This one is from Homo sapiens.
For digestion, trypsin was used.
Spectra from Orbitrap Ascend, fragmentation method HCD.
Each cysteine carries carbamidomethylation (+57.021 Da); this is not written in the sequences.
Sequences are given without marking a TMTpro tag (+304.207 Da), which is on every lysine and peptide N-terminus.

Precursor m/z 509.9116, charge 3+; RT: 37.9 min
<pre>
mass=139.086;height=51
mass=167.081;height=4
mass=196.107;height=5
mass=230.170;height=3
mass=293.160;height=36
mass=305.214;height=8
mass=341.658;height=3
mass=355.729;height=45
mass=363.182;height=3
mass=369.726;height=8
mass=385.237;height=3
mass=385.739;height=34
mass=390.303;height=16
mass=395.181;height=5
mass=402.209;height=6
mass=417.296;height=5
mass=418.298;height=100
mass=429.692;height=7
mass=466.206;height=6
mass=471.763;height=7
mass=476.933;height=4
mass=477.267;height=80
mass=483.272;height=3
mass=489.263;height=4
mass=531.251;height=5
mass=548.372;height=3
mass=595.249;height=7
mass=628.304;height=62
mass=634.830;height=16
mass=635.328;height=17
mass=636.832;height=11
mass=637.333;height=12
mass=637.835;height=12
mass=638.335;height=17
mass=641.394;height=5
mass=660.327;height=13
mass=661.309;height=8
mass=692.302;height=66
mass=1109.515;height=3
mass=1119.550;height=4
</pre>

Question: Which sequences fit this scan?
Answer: IPGS[Phospho]PPESM[Oxidation]GR, very strong

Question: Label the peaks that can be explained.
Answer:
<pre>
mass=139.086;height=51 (?)
mass=167.081;height=4 (?)
mass=196.107;height=5 (?)
mass=230.170;height=3 (?)
mass=293.160;height=36 (?)
mass=305.214;height=8 (intact tag)
mass=341.658;height=3 (?)
mass=355.729;height=45 (?)
mass=363.182;height=3 (y7-CH4SO++)
mass=369.726;height=8 (?)
mass=385.237;height=3 (?)
mass=385.739;height=34 (?)
mass=390.303;height=16 (a1)
mass=395.181;height=5 (y7++)
mass=402.209;height=6 (y4-CH4SO)
mass=417.296;height=5 (?)
mass=418.298;height=100 (b1)
mass=429.692;height=7 (y8-H3PO4++)
mass=466.206;height=6 (y4)
mass=471.763;height=7 (?)
mass=476.933;height=4 (?)
mass=477.267;height=80 (?)
mass=483.272;height=3 (?)
mass=489.263;height=4 (?)
mass=531.251;height=5 (y5-CH4SO)
mass=548.372;height=3 (?)
mass=595.249;height=7 (y5)
mass=628.304;height=62 (y6-CH4SO)
mass=634.830;height=16 (?)
mass=635.328;height=17 (?)
mass=636.832;height=11 (?)
mass=637.333;height=12 (?)
mass=637.835;height=12 (?)
mass=638.335;height=17 (?)
mass=641.394;height=5 (b4-H3PO4)
mass=660.327;height=13 (?)
mass=661.309;height=8 (?)
mass=692.302;height=66 (y6)
mass=1109.515;height=3 (?)
mass=1119.550;height=4 (?)
</pre>

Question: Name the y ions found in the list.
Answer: y4, y5, y6 and y7.

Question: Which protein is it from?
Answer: Rab GDP dissociation inhibitor beta (GDI2, P50395), residues 58 to 68.